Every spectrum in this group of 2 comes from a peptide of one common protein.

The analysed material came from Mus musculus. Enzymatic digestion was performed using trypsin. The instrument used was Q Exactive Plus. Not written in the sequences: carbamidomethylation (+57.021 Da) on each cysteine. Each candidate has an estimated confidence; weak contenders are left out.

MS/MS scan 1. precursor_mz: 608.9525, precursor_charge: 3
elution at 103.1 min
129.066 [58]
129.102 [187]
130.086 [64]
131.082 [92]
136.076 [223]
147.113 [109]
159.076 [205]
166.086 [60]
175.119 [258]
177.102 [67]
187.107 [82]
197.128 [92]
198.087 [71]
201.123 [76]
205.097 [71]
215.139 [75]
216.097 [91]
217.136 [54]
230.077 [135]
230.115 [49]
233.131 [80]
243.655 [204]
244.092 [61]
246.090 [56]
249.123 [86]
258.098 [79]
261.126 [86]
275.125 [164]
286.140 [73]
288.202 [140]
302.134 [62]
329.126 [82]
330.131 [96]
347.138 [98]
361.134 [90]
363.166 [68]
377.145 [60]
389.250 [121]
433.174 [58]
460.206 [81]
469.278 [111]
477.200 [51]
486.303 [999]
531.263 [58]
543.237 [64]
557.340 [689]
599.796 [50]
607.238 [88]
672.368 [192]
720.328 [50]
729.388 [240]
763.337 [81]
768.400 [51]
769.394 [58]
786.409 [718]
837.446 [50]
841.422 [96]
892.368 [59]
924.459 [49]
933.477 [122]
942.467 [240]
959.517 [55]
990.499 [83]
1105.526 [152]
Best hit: ASSDVM[Oxidation]LN[Deamidated]GFGGDAPTLR
ID confidence: firm
Close rivals: -
Peaks accounted for: 175.119 is y1, 288.202 is y2, 389.250 is y3, 486.303 is y4, 243.655 is y4²⁺, 557.340 is y5, 672.368 is y6, 729.388 is y7, 786.409 is y8, 933.477 is y9, 990.499 is y10, 1105.526 is y11, 159.076 is b2, 361.134 is b4, 460.206 is b5, 607.238 is b6, 720.328 is b7, 892.368 is b9, 469.278 is y4-NH3, 768.400 is y8-H2O, 543.237 is b6-CH4SO, 131.082 is a2, 177.102 is int. GF-CO, 197.128 is int. TL-H2O, 205.097 is int. GF, 215.139 is int. TL, 230.077 is int. GGD, 233.131 is int. M[Oxidation]L-CO, 244.092 is int. GDA, 261.126 is int. M[Oxidation]L, 286.140 is int. LN[Deamidated]G, 302.134 is int. SDV, 377.145 is int. N[Deamidated]GFG, 433.174 is int. M[Oxidation]LN[Deamidated]G

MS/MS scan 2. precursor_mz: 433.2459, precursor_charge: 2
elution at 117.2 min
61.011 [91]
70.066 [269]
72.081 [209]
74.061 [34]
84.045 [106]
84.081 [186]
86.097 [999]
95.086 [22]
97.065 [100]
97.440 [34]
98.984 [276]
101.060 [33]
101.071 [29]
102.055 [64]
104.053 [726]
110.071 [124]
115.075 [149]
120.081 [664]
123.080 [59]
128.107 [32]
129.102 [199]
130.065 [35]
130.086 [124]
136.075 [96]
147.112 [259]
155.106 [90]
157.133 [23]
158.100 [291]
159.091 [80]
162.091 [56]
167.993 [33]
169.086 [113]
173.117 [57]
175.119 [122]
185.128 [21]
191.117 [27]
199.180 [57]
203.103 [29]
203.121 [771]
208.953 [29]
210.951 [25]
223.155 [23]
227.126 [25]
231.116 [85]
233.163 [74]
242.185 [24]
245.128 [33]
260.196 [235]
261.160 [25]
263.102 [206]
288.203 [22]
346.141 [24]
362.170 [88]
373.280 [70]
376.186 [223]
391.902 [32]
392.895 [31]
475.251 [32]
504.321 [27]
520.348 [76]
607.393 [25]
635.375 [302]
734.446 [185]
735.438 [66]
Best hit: MVN[Deamidated]FLLK
ID confidence: firm
Close rivals: -
Peaks accounted for: 147.112 is y1, 260.196 is y2, 373.280 is y3, 520.348 is y4, 635.375 is y5, 734.446 is y6, 231.116 is b2, 346.141 is b3, 129.102 is y1-H2O, 130.086 is y1-NH3, 242.185 is y2-H2O, 203.121 is a2, 233.163 is int. FL-CO, 261.160 is int. FL, 263.102 is int. N[Deamidated]F, 362.170 is int. VN[Deamidated]F, 376.186 is int. N[Deamidated]FL, 475.251 is int. VN[Deamidated]FL, 72.081 is V immonium, 84.081 is K-NH3 immonium, 86.097 is L/I immonium, 104.053 is M immonium, 120.081 is F immonium

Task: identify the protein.
Ankyrin-2 (Ank2, Q8C8R3).